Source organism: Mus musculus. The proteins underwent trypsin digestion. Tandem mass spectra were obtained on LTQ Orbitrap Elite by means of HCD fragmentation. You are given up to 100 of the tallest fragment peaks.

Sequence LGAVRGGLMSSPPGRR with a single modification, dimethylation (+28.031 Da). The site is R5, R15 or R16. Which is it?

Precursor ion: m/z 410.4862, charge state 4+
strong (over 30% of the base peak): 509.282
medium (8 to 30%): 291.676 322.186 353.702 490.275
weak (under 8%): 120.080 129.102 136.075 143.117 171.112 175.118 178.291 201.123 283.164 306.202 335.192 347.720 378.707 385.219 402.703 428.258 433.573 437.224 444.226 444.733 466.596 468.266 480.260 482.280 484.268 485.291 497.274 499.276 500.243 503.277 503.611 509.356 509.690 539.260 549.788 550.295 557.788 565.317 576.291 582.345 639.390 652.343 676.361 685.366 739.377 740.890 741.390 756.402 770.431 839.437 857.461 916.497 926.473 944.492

The modification is located at R5, i.e. LGAVR[+28.0313]GGLMSSPPGRR. There is a fit between y5++ at 291.676, y4 at 485.291 and y5 at 582.345 and R5, and none between y5++ at 291.676, y4 at 485.291 and y5 at 582.345 and R15. The ion evidence from y1 at 175.118, y5++ at 291.676 and y4 at 485.291 matches a modified R5 and not a modification on R16.

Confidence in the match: 85%
Fragment annotation:
y15+++: 509.282
y14+++: 490.275
y5++: 291.676
y1: 175.118
y4: 485.291
y5: 582.345
b7: 639.390
b2: 171.112
y6++: 335.192
y11++: 557.788
y5-NH3++: 283.164
y7++: 378.707
y13+++: 466.596
a2: 143.117
y5-NH3: 565.317
y4-NH3: 468.266
y12+++: 433.573
y7-NH3: 739.377
y8++: 444.226
y6-NH3: 652.343
y7: 756.402